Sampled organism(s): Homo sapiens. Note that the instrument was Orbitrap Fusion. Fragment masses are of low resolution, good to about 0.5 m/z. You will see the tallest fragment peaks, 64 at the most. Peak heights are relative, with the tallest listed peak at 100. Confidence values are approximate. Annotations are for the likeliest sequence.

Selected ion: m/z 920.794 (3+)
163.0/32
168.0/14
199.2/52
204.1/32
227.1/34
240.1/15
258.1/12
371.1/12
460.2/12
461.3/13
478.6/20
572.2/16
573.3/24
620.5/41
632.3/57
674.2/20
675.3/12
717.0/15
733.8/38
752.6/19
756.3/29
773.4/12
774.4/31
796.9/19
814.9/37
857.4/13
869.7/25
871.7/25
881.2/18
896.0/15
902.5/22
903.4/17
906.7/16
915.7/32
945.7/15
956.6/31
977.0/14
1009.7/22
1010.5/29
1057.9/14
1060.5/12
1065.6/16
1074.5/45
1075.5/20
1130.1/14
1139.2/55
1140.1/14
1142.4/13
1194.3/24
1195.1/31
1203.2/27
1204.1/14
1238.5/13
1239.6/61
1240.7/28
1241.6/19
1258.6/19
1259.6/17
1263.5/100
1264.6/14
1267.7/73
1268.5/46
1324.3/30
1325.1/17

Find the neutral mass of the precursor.
Subtract 1.00728 from the m/z and multiply the result by 3: 2759.360 Da.

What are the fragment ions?
168.0 y1-NH3; 199.2 a2; 227.1 b2; 371.1 y3; 478.6 y13(3+) or y8(2+); 620.5 y11(2+); 717.0 y13(2+) or y19(3+); 752.6 y14(2+) or b13-H2O(2+); 881.2 y16(2+); 945.7 y17(2+); 956.6 y8; 1065.6 y19-H2O(2+); 1074.5 y19(2+); 1139.2 y20(2+); 1142.4 y10; 1194.3 y21-H2O(2+); 1203.2 y21(2+); 1239.6 y11; 1240.7 y11 13C; 1267.7 y22(2+); 1324.3 y23(2+)

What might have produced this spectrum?
ILEQEEEEEQAGK[+8.0142]PGEPSK[+8.0142]K[+8.0142]EEGR[+10.0083] (high)